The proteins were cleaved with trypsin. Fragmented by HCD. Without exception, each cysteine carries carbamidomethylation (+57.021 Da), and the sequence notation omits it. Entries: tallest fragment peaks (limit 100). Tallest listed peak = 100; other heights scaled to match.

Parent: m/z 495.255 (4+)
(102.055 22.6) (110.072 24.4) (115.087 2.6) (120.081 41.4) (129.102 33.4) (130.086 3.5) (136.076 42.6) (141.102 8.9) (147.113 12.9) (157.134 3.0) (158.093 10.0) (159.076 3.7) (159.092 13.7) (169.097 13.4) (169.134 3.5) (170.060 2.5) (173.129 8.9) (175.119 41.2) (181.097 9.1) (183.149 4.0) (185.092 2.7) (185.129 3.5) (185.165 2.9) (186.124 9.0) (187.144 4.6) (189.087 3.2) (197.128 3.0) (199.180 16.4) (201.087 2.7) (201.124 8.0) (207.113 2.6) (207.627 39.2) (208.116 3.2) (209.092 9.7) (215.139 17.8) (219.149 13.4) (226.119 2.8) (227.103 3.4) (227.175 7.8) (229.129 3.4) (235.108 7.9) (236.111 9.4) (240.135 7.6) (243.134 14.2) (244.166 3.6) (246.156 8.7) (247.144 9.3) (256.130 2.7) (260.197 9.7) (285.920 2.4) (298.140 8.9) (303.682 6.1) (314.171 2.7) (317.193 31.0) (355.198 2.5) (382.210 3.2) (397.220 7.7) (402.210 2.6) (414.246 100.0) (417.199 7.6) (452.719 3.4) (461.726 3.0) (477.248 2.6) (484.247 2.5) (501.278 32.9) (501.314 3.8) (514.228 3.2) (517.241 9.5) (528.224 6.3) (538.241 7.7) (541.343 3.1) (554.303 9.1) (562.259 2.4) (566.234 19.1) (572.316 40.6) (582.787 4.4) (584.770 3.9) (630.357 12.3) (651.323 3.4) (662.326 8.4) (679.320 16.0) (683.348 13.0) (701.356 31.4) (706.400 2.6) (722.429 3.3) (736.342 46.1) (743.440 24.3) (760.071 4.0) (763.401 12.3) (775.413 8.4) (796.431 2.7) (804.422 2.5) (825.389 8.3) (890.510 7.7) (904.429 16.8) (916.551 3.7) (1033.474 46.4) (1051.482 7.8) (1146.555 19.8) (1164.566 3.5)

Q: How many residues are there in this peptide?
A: Peptide length = 19 residues.

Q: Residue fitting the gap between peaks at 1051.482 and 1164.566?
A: With a residue mass of 113.084, leucine or isoleucine (L/I) matches the gap of 113.084.

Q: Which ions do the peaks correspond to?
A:
175.119 y1+
246.156 y2+
317.193 y3+
414.246 y4+
207.627 y4++
501.278 y5+
572.316 y6+
701.356 y7+
227.103 b2+
461.726 b9++
1051.482 b10+
1164.566 b11+
582.787 b11++
158.093 y1-NH3+
229.129 y2-NH3+
397.220 y4-NH3+
484.247 y5-NH3+
554.303 y6-H2O+
683.348 y7-H2O+
796.431 y8-H2O+
209.092 b2-H2O+
566.234 b5-H2O+
679.320 b6-H2O+
736.342 b7-H2O+
417.199 b8-H2O++
904.429 b9-H2O+
452.719 b9-H2O++
1033.474 b10-H2O+
517.241 b10-H2O++
1146.555 b11-H2O+
102.055 a1+
141.102 internal PA-CO
159.076 internal AS
169.097 internal PA
185.092 internal SP
199.180 internal LL-CO
201.087 internal AE
215.139 internal EL-CO
226.119 internal GPA
227.175 internal LL
240.135 internal PAA
243.134 internal EL
256.130 internal ASP
298.140 internal PAE
314.171 internal AEL
110.072 immonium H
136.076 immonium Y

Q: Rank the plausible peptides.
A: EPYGHLGPAELLEASPAAR - high

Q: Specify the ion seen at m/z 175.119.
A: For m/z 175.119, the assignment is y1+: the last residue (R), charge 1+.

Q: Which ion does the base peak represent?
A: The ion observed at m/z 414.246 is y4+. It represents the last 4 residues (PAAR), charge 1+.